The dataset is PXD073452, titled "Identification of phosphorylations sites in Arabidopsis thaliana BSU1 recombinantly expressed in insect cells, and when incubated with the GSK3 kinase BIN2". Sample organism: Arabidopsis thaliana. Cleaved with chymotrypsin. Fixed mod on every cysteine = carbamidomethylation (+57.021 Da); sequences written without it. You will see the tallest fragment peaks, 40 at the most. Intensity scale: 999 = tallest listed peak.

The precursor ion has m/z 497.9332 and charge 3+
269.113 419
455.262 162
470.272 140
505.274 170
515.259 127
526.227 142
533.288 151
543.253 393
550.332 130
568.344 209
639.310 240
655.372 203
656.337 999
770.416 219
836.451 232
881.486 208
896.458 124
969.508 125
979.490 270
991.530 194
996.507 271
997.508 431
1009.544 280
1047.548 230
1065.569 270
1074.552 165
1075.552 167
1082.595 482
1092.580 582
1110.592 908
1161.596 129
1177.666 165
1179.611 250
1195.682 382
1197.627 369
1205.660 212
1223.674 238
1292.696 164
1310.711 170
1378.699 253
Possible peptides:
1. IGGKNGEPKQTISY 0.99
Chemical formula: C65H106N18O22; Calculated monoisotopic mass: 1490.7729 Da; Backbone bonds with an ion: 8 of 13; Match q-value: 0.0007; Specificity: one end was not made by the enzyme; Residues the ladder does not order: G2-N5, G6-E7, P8-K9
Fragment ions: 269.113 (y2), 455.262 (internal-PKQT), 470.272 (b5), 505.274 (b10++), 568.344 (internal-PKQTI), 639.310 (b7-NH3), 656.337 (b7), 836.451 (y7), 881.486 (b9), 991.530 (b10-H2O), 1009.544 (b10), 1082.595 (a11), 1092.580 (b11-H2O), 1110.592 (b11), 1195.682 (a12), 1205.660 (b12-H2O), 1223.674 (b12), 1292.696 (b13-H2O), 1310.711 (b13), 1378.699 (y13)